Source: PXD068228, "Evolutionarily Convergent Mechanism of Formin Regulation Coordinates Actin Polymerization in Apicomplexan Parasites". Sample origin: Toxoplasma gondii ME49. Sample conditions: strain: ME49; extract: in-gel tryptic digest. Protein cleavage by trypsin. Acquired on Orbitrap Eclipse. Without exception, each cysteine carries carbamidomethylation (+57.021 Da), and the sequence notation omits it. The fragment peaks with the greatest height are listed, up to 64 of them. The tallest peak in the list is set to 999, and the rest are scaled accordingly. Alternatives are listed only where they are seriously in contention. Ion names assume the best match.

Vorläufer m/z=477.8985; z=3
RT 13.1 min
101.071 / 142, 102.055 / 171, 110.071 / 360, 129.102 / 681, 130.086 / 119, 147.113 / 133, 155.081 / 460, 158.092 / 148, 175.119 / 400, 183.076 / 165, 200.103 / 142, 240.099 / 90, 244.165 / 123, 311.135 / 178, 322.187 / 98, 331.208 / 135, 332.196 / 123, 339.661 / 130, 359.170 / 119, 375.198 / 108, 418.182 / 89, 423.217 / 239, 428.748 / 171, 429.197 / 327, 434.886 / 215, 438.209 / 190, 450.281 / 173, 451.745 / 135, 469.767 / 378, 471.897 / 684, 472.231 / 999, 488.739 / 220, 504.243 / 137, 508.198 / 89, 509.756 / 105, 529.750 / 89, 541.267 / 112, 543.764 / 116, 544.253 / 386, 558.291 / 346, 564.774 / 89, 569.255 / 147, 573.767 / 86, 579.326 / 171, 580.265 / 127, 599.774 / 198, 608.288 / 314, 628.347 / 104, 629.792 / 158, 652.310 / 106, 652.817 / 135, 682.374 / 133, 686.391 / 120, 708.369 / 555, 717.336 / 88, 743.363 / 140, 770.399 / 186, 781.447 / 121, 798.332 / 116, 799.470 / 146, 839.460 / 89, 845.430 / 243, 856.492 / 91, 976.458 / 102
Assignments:
- y1, 147.113
- y3, 450.281
- y4, 579.326
- y5, 708.369
- y6, 845.430
- y6(2+), 423.217
- y7, 976.458
- y7(2+), 488.739
- y10(2+), 652.310
- b2, 200.103
- y1-H2O, 129.102
- y1-NH3, 130.086
- y8-H2O(2+), 543.764
- y8-NH3(2+), 544.253
- y9-NH3(2+), 608.288
- b2-NH3, 183.076
- b3-NH3, 311.135
- b4-H2O, 438.209
- b5-H2O, 569.255
- b7-H2O(2+), 418.182
- a1, 101.071
- p-H2O(3+), 471.897
- p-NH3(3+), 472.231
- Imm-E, 102.055
- Imm-H, 110.071
- y10(2+) 13C, 652.817
Peptide call: QAQQMHEEFRK - 0.99
Modified residues: none
Chemical formula: C60H94N20O19S
Calculated mass: 1430.6725 Da
Cleavages seen: 8 of 10
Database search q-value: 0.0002
From protein: Transmembrane protein (TGME49_311230, A0A125YPQ0)
Taxon: Toxoplasma gondii
Measured neutral mass: 1430.674 Da
Order not fixed by the main ion series: F9-R10